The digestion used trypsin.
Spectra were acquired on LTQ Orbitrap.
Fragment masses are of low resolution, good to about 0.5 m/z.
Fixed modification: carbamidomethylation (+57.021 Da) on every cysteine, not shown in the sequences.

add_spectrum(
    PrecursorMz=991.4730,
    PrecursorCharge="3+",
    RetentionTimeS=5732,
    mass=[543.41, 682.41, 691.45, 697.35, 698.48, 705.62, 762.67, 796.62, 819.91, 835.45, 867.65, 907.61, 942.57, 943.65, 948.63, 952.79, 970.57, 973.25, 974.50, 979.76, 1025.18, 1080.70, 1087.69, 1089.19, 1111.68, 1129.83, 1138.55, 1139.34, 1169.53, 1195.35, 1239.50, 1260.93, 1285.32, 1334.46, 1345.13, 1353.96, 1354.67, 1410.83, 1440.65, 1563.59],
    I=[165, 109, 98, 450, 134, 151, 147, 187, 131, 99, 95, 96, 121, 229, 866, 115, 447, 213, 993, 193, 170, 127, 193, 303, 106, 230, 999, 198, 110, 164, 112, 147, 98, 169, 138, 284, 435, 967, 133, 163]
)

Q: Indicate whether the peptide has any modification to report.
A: Affirmative: a heavy SILAC label on K26.

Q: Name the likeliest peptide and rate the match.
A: HFADLLPGFLQAVNDSCYQNDDSVLK[+6.0201] 0.99

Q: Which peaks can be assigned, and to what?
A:
ion	m/z
y6	682.41
b6	697.35
b6 13C	698.48
b13(2+)	705.62
b14(2+)	762.67
y7	796.62
b15(2+)	819.91
y15(2+)	867.65
b17(2+)	943.65
a9	970.57
b18(2+)	1025.18
y9	1087.69
b19(2+)	1089.19
b10	1111.68
y20(2+)	1138.55
y21(2+)	1195.35
b11	1239.50
b22(2+)	1260.93
y11	1334.46
y24(2+) or b24-H2O(2+)	1345.13
b24(2+)	1353.96
b25(2+)	1410.83
y13	1563.59

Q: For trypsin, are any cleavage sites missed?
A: None were missed.